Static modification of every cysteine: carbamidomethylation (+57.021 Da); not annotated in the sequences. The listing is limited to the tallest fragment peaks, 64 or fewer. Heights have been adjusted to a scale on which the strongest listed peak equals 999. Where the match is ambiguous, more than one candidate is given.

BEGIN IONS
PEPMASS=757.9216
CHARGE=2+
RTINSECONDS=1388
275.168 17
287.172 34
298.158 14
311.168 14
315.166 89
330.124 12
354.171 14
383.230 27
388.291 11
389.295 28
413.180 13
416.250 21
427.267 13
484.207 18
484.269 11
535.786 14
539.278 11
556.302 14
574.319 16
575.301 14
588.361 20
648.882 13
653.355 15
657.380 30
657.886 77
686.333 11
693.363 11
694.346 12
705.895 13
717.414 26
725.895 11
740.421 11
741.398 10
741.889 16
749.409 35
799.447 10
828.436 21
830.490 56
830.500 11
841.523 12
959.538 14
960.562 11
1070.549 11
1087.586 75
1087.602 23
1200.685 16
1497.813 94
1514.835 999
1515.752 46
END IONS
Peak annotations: 388.291 y3, 588.361 y5, 717.414 y6, 830.500 y7, 959.538 y8, 1087.602 y9, 1200.685 y10, 657.380 y11++, 315.166 b3, 556.302 b5, 535.786 y9-NH3++, 648.882 y11-NH3++, 705.895 y12-NH3++, 539.278 b5-NH3, 287.172 a3, 749.409 prec-NH3++, 1514.835 prec
Best candidate: SNILQELEAEIKK
Match confidence: secure
Modifications: none; Molecular formula: C66H115N17O23; Mass error: -4.3 ppm; Intensity explained: 65%; Source protein: ATP synthase subunit alpha (atpA, B2UNX6); Position in protein: 2-14; Observed mass: 1513.829 Da; Residues whose order the peaks leave open: S1-N2, A9-E10, I11-K13

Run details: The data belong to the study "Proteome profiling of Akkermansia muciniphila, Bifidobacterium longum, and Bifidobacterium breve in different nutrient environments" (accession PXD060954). organism=Akkermansia muciniphila ATCC BAA-835. Experimental condition: strain: ATCC BAA-835; treatment: monoculture; medium: BHI base medium; material: cell pellet; time: 24 h. Peptides were produced with trypsin as the protease. MS used: timsTOF Pro.